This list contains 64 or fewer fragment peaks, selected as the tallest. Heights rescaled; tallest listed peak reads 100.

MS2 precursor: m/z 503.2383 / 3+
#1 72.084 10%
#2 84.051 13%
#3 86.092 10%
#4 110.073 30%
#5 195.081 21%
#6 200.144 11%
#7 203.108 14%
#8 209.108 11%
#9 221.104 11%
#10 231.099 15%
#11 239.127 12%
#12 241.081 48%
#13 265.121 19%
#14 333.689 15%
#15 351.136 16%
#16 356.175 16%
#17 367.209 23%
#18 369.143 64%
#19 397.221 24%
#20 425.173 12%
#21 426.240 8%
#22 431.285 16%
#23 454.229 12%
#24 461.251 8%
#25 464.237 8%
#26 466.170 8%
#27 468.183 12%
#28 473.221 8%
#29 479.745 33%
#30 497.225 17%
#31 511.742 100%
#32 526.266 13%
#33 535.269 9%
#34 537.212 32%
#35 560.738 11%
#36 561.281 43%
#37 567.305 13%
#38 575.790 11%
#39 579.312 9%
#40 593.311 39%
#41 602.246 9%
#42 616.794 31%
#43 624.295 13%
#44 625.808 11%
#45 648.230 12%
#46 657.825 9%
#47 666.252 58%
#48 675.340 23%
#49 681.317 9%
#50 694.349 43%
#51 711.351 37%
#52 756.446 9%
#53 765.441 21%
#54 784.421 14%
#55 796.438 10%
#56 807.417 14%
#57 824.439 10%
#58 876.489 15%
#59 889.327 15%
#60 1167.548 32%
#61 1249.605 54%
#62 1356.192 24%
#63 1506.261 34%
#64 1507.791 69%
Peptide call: EEQVRSLEAHM(+15.99)Y
ID confidence: very strong
Modified residues: oxidation on M11; Elemental formula: C63H98N18O23S; Precursor error: +10.5 ppm; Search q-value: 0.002; Taxon: Homo sapiens; Precursor neutral mass: 1506.693 Da; Residues whose order the peaks leave open: R5-L7, H10-Y12
Interpreted peaks: [(110.073, "imm H"), (231.099, "a2"), (241.081, "b2-H2O"), (265.121, "y2-CH4SO"), (356.175, "b6-H2O^2"), (369.143, "b3-H2O"), (466.170, "y3"), (479.745, "y8-CH4SO^2"), (497.225, "prec-H2O^3"), (511.742, "y8^2"), (537.212, "y4"), (561.281, "y9^2"), (616.794, "y10-NH3^2"), (666.252, "y5"), (681.317, "y11-NH3^2"), (711.351, "b6-H2O"), (824.439, "b7-H2O"), (1249.605, "y10")]

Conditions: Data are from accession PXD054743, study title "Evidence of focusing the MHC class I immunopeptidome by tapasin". Organism of origin: Homo sapiens. Conditions of this sample: strain: LCL 721.220; material: B-lymphoblast cell line; genotype: HLA-B*44:02 with tapasin; extract: MHC class I immunoaffinity purified peptides, acid eluted; fraction: 5. No digest: the peptides were measured without adding a protease. Recorded on TripleTOF 5600.